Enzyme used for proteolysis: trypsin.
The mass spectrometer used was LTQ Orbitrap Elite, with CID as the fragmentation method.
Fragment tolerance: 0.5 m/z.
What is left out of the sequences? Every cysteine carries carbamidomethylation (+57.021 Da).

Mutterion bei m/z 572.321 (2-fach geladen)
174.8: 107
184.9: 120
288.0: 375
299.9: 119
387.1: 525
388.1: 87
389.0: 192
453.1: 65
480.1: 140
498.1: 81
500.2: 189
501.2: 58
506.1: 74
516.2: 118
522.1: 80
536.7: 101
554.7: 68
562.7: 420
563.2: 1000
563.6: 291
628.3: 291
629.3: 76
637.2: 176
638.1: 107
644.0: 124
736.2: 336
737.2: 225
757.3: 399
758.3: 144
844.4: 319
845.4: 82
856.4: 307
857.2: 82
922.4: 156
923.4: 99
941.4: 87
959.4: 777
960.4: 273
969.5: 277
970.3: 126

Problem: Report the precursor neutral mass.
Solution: With 1.00728 as the proton mass, (m/z − 1.00728) × 2 = 1142.627 Da.

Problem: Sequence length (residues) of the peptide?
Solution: Residues: 10.

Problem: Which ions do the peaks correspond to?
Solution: 288.0 [y(2)] | 500.2 [y(4)] | 628.3 [y(5)] | 844.4 [y(7)] | 959.4 [y(8)] | 480.1 [y(8)++] | 536.7 [y(9)++] | 184.9 [b(2)] | 299.9 [b(3)] | 516.2 [b(5)] | 644.0 [b(6)] | 856.4 [b(8)] | 969.5 [b(9)] | 498.1 [b(5)-H2O] | 387.1 [y(3) or b(4)] | 757.3 [y(6) or b(7)] | 941.4 [a(9) or y(8)-H2O] | 563.2 [precursor-H2O++] | 501.2 [y(4) isotope] | 629.3 [y(5) isotope] | 845.4 [y(7) isotope] | 857.2 [b(8) isotope] | 960.4 [y(8) isotope] | 970.3 [b(9) isotope]

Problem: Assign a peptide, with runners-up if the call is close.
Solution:
  ALDSEQIVIR (0.99)

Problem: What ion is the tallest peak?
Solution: The ion at m/z 563.2 is precursor-H2O++, corresponding to the whole peptide after loss of water.

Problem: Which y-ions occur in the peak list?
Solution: y2, y4, y5, y7, y8 and y9.

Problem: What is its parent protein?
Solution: Cholesterol transport system auxiliary component (GGE16_002156, A0AAE2MIQ7, Rhizobium leguminosarum), residues 67 to 76 (not unique: other genes encoding it, 2).

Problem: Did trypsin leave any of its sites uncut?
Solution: There are none.